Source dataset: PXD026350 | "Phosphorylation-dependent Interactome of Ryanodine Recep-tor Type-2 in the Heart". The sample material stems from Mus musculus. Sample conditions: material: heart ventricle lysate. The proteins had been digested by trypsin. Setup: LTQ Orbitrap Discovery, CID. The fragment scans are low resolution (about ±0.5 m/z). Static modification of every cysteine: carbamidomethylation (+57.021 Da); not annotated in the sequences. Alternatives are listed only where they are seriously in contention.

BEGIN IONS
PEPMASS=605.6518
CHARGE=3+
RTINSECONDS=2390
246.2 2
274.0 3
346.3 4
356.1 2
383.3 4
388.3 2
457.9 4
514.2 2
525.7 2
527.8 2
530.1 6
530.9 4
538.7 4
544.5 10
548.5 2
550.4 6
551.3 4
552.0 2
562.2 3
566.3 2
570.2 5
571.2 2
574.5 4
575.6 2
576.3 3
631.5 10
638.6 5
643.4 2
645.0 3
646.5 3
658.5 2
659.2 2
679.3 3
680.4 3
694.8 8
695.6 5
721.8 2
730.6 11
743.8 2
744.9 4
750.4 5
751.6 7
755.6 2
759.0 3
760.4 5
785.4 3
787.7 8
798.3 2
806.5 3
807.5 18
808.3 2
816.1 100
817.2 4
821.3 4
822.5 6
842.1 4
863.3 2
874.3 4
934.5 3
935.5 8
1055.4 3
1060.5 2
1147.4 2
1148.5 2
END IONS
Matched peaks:
  246.2 y2
  631.5 y5
  760.4 y6
  1060.5 y8
  574.5 y9^2
  638.6 y10^2
  730.6 y12^2
  787.7 y13^2
  816.1 y14^2
  544.5 y14^3
  356.1 b4
  755.6 b8
  643.4 b12^2
  785.4 b14^2
Leading candidate: AIGNALKSWNETFHAR
Estimated confidence: 99%
Elemental formula: C81H123N25O23 | Calculated monoisotopic mass: 1813.9224 Da | Explained intensity: 47% | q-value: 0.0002 | Protein: ATP synthase peripheral stalk subunit d, mitochondrial (Atp5pd, Q9DCX2) | Protein's organism: Mus musculus | Residues whose order the peaks leave open: A1-I2, A5-L6, W9-N10, F13-H14, A15-R16